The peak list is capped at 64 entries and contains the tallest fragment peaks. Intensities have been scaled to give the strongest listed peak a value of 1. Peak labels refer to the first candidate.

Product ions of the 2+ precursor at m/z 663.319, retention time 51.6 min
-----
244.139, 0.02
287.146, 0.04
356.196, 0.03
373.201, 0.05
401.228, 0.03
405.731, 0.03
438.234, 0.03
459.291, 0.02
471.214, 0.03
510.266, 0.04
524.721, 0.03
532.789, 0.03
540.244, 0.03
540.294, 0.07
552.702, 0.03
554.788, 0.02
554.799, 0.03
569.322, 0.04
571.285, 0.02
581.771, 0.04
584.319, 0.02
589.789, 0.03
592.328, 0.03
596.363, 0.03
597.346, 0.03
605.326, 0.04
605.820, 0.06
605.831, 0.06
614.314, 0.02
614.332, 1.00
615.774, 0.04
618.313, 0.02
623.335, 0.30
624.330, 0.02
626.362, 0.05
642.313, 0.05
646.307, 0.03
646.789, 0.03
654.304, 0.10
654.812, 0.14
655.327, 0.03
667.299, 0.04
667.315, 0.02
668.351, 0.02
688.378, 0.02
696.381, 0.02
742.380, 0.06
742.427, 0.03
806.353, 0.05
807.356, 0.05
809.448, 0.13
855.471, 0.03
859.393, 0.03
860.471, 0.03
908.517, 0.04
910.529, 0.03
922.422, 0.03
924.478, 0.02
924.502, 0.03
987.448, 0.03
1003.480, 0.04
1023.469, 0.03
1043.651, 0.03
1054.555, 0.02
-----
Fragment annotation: 540.294 y4, 742.380 y6, 855.471 y7, 589.789 y9++, 623.335 y5-H2O, 924.502 y8-H3PO4, 287.146 b2-NH3, 373.201 b3-H3PO4, 667.299 b5-H2O, 688.378 b6-H3PO4, 987.448 b8-NH3, 614.332 prec-H3PO4++, 654.812 prec-NH3++
Peptide: FRS[Phospho]LTTAFFR (confident, 99%)
Modified residues: phosphorylation on S3
Molecular formula: C59H89N16O17P
Theoretical neutral mass: 1324.6329 Da
Intensity explained: 51%
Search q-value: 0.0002
Observed mass: 1324.623 Da

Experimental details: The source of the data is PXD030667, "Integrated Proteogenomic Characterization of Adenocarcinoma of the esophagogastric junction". Sample organism: Homo sapiens. Proteolysis was carried out with trypsin. The experiment used autoflex as its mass spectrometer.